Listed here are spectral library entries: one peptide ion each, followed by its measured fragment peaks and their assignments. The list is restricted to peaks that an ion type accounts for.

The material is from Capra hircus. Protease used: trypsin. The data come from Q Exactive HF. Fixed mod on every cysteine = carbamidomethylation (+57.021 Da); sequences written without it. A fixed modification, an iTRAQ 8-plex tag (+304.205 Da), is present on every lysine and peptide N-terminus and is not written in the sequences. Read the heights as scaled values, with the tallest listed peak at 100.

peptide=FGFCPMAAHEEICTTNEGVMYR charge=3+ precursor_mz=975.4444
110.071 100 imm(H)
133.043 14 imm(C(cam))
136.076 4 imm(Y)
175.119 13 y1
181.109 6 internal AH-CO
201.107 4 internal PM-CO
209.103 8 internal AH
229.101 5 internal PM
239.112 6 internal HE-CO
249.099 4 internal HE-H2O
267.109 15 internal HE
274.123 3 internal IC
300.138 7 internal PMA
321.156 5 y2-NH3
338.185 3 y2
371.175 3 internal PMAA
378.141 6 internal HEE-H2O
389.133 4 internal CPM
396.153 5 internal HEE
424.281 4 a1
452.276 17 b1
469.223 5 y3
509.304 11 b2
625.314 19 y5
628.372 9 a3
656.368 14 b3
662.321 4 b9^2
726.839 7 b10^2
788.407 8 a4
791.360 5 b11^2
816.399 28 b4
868.400 5 y7
969.442 8 y8
1016.493 4 a6
1044.494 10 b6
1070.487 9 y9
1087.532 4 a7
1115.522 14 b7
1186.563 19 b8
1230.525 18 y10
1343.607 11 y11
1472.658 10 y12
1584.680 3 y13-NH3
Reliability: 99%